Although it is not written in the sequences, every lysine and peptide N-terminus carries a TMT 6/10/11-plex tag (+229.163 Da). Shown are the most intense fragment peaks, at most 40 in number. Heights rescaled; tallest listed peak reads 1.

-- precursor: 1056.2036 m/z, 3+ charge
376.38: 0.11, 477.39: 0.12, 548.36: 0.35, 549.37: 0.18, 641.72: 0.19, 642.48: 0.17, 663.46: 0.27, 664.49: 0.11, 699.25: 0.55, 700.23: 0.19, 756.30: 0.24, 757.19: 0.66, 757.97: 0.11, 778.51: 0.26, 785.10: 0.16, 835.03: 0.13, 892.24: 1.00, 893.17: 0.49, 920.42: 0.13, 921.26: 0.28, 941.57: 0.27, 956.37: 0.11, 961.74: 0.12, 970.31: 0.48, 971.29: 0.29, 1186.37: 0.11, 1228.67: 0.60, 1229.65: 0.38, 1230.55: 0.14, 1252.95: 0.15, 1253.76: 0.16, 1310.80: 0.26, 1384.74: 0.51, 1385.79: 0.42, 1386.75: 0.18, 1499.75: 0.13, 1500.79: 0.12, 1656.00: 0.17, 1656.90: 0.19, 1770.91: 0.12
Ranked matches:
  AFKQYANDN[Deamidated]GVDGVWTYDDATK (0.50)
  AFKQ[Deamidated]YANDNGVDGVWTYDDATK (0.25)
  AFKQYAN[Deamidated]DNGVDGVWTYDDATK (0.20)
Localization is not certain.
Precursor neutral mass: 3165.589 Da
Peak identities for the first candidate:
376.38: 0.11 = y1+, 477.39: 0.12 = y2+, 548.36: 0.35 = y3+, 549.37: 0.18 = none, 641.72: 0.19 = b7++, 642.48: 0.17 = none, 663.46: 0.27 = y4+, 664.49: 0.11 = y4+ 13C, 699.25: 0.55 = b8++, 700.23: 0.19 = none, 756.30: 0.24 = none, 757.19: 0.66 = none, 757.97: 0.11 = none, 778.51: 0.26 = y5+, 785.10: 0.16 = b10++, 835.03: 0.13 = none, 892.24: 1.00 = b12++, 893.17: 0.49 = none, 920.42: 0.13 = b13++, 921.26: 0.28 = none, 941.57: 0.27 = y6+, 956.37: 0.11 = y21+++, 961.74: 0.12 = none, 970.31: 0.48 = b14++, 971.29: 0.29 = none, 1186.37: 0.11 = b17-H2O++, 1228.67: 0.60 = y8+, 1229.65: 0.38 = y8+ 13C, 1230.55: 0.14 = none, 1252.95: 0.15 = b18++, 1253.76: 0.16 = a7+, 1310.80: 0.26 = none, 1384.74: 0.51 = y10+, 1385.79: 0.42 = y10+ 13C, 1386.75: 0.18 = none, 1499.75: 0.13 = y11+, 1500.79: 0.12 = y11+ 13C, 1656.00: 0.17 = y13+, 1656.90: 0.19 = y13+ 13C, 1770.91: 0.12 = y14+

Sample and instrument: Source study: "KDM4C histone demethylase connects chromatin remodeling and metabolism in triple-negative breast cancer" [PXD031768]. The biological material was derived from Homo sapiens. Sample details: extract: KDM4C chromatin immunoprecipitation (RIME). Digestion was done with trypsin. Fragmentation was carried out by CID, with LTQ Orbitrap Velos as the instrument. Fragment masses are of low resolution, good to about 0.5 m/z.